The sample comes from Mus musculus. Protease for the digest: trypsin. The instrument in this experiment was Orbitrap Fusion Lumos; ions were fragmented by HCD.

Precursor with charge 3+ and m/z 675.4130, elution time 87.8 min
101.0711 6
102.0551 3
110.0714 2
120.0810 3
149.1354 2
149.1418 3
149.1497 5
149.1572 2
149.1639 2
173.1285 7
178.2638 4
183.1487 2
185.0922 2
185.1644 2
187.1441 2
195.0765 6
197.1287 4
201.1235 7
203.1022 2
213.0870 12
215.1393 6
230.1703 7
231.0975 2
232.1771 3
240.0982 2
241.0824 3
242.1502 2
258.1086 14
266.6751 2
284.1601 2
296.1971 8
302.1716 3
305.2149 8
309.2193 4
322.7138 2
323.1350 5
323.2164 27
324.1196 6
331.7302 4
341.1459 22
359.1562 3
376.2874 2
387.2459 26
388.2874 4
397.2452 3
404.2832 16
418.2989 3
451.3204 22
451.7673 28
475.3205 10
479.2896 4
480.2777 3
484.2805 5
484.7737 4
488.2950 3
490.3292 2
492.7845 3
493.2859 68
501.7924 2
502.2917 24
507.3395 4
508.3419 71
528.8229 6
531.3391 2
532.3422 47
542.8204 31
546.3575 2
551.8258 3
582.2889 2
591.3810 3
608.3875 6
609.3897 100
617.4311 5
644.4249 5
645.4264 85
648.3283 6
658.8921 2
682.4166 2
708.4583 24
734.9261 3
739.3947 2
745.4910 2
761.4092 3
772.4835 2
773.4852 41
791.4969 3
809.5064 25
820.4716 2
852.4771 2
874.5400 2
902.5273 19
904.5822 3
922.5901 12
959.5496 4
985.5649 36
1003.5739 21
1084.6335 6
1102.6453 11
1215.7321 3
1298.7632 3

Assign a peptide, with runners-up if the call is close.
#1 (+304.21)-VAGIQETVLTVTGK(+304.21) [99%]

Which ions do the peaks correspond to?
451.32 y(1); 508.34 y(2); 609.39 y(3); 708.46 y(4); 809.51 y(5); 922.59 y(6); 404.28 b(1); 475.32 b(2); 532.34 b(3); 645.43 b(4); 773.49 b(5); 902.53 b(6); 1003.57 b(7); 1102.65 b(8); 1215.73 b(9); 490.33 y(2)-H2O; 591.38 y(3)-H2O; 791.50 y(5)-H2O; 904.58 y(6)-H2O; 985.56 b(7)-H2O; 1084.63 b(8)-H2O; 1298.76 b(10)-H2O; 376.29 a(1); 617.43 a(4); 745.49 a(5); 173.13 int. TV-CO; 187.14 int. LT-CO; 197.13 int. LT-H2O; 201.12 int. TV; 203.10 int. ET-CO; 213.09 int. ET-H2O; 215.14 int. LT; 231.10 int. ET; 240.10 int. QE-H2O; 242.15 int. IQ; 258.11 int. QE; 284.16 int. TVT-H2O; 302.17 int. TVT; 341.15 int. QET-H2O; 359.16 int. QET; 101.07 immonium Q; 102.06 immonium E; 305.21 tag ion

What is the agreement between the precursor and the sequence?
Expected m/z 675.4131; deviation -0.1 ppm.

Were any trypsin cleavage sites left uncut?
No missed cleavages.

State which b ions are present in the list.
b1, b2, b3, b4, b5, b6, b7, b8 and b9.